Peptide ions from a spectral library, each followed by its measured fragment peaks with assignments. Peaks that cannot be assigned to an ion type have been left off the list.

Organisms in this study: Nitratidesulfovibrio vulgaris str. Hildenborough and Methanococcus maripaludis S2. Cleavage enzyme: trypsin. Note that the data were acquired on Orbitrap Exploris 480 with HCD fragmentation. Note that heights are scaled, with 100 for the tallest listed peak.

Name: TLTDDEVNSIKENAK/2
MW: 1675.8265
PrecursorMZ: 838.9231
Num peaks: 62
129.102 10 y1-H2O
130.086 6 y1-NH3
147.113 12 y1
187.144 100 a2
215.139 50 b2
217.082 5 internal-TD
218.150 9 y2
245.077 4 internal-DE
315.168 4 y3-NH3
316.188 10 b3
332.111 13 internal-TDD
332.193 14 y3
344.146 2 internal-DEV
360.105 5 internal-DDE
413.207 3 b4-H2O
431.219 4 b4
443.226 8 y4-H2O
445.191 3 internal-LTDD
459.172 3 internal-DDEV
461.151 14 internal-TDDE
461.236 21 y4
501.785 3 y9 2+
528.232 8 b5-H2O
546.242 10 b5
566.306 5 y10 2+
571.321 3 y5-H2O
572.305 6 y5-NH3
589.332 38 y5
623.819 16 y11 2+
657.279 13 b6-H2O
675.290 12 b6
681.334 14 y12 2+
702.417 11 y6
722.850 12 y13-H2O 2+
731.856 85 y13 2+
746.362 2 a7
756.344 8 b7-H2O
774.353 6 b7
788.397 13 y14 2+
789.448 26 y7
829.918 28 precursor-H2O 2+
885.482 4 y8-H2O
886.466 11 y8-NH3
903.492 63 y8
957.415 5 b9-H2O
975.427 3 b9
985.526 6 y9-NH3
1002.560 35 y9
1070.500 3 b10-H2O
1113.591 4 y10-H2O
1114.581 4 y10-NH3
1131.600 22 y10
1229.610 4 y11-NH3
1246.628 23 y11
1344.634 5 y12-NH3
1345.654 6 b12
1361.658 28 y12
1444.699 5 y13-H2O
1445.678 8 y13-NH3
1459.690 3 b13
1462.706 49 y13
1530.736 3 b14
Probability: 99%

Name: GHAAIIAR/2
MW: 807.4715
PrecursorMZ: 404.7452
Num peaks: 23
110.072 8 H immonium
112.088 1 R-NH3 immonium
158.094 2 y1-NH3
167.093 27 a2
175.120 13 y1
185.130 3 internal-AI
195.088 64 b2
209.105 4 internal-HA
229.130 3 y2-NH3
238.131 1 a3
246.158 2 y2
248.116 4 b3-H2O
256.168 3 internal-AAI
266.126 16 b3
337.164 6 b4
342.216 4 y3-NH3
359.243 6 y3
369.252 1 internal-AAII
376.234 12 y7 2+
450.247 3 b5
472.326 12 y4
543.363 43 y5
614.401 100 y6
Probability: 99%

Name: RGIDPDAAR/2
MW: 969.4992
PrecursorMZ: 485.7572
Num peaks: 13
112.087 9 R-NH3 immonium
157.109 9 y1-H2O
158.093 26 y1-NH3
175.120 100 y1
317.194 38 y3
383.195 5 internal-GIDP
425.212 13 b4-NH3
442.242 94 b4
477.244 24 precursor-NH3 2+
529.275 88 y5
654.321 33 b6
725.359 8 b7
796.404 9 b8
Probability: 98%

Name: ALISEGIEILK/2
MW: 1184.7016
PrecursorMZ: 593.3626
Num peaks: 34
102.055 4 E immonium
129.102 7 y1-H2O
130.085 2 y1-NH3
143.118 3 internal-GI-CO
147.113 6 y1
157.134 51 a2
171.112 2 internal-GI
173.129 5 internal-IS-CO
183.112 2 internal-IS-H2O
185.129 44 b2
186.130 2 b2 M+1
199.181 5 internal-LI-CO
201.124 8 internal-IS
217.081 2 internal-SE
227.175 2 internal-LI
243.133 2 internal-IE
260.198 6 y2
274.103 3 internal-SEG
298.213 5 b3
300.156 5 internal-EGI
373.281 8 y3
385.249 5 b4
387.187 4 internal-ISEG
429.198 4 internal-EGIE
502.326 10 y4
514.289 2 b5
571.309 6 b6
672.431 26 y6
783.468 3 y7-H2O
801.473 22 y7
870.500 3 y8-H2O
888.506 100 y8
983.576 3 y9-H2O
1001.590 42 y9
Probability: 99%

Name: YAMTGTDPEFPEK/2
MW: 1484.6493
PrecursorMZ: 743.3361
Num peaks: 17
102.056 18 E immonium
104.053 69 M immonium
120.081 66 F immonium
129.103 52 y1-H2O
136.076 100 Y immonium
147.113 30 y1
207.114 66 a2
235.109 96 b2
373.211 81 y3
520.277 33 y4
746.376 99 y6
861.404 22 y7
962.460 16 y8
1001.468 17 y9-H2O
1019.473 60 y9
1120.523 67 y10
1251.563 23 y11
Probability: 99%